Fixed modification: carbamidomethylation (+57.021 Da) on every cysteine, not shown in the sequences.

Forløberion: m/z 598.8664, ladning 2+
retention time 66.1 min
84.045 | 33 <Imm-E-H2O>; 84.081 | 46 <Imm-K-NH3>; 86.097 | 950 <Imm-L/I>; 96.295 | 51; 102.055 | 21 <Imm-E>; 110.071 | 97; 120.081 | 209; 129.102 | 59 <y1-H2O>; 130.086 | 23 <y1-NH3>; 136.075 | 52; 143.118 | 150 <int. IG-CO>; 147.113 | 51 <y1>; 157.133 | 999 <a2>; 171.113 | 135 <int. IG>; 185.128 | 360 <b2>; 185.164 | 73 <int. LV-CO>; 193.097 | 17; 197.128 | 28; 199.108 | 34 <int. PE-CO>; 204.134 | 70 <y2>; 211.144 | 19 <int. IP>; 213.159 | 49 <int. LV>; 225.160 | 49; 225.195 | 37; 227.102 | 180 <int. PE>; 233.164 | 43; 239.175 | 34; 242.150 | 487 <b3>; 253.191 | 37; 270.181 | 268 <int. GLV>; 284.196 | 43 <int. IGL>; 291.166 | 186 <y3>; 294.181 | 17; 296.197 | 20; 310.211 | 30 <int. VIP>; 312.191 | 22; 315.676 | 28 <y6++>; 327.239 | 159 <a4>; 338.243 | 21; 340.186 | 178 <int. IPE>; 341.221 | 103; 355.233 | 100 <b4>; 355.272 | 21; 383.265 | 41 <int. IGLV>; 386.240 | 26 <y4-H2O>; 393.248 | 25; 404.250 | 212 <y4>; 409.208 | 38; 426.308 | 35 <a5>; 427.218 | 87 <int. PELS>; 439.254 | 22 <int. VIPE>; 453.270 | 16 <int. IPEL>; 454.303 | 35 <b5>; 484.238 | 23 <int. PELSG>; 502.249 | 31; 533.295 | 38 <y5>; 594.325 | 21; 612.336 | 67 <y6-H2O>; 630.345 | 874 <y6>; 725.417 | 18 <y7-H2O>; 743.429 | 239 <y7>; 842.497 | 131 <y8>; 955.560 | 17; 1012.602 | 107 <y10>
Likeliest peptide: AIGLVIPELSGK, confident, 99%
PTMs: none | Elemental formula: C55H97N13O16 | Precursor mass error: +0.5 ppm | Share of listed intensity explained: 87% | Bonds covered: 10 of 11 | Residues whose order the peaks leave open: A1-I2

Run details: Sample species: Escherichia coli. Proteolysis: trypsin. Spectra were recorded on Q Exactive using HCD fragmentation.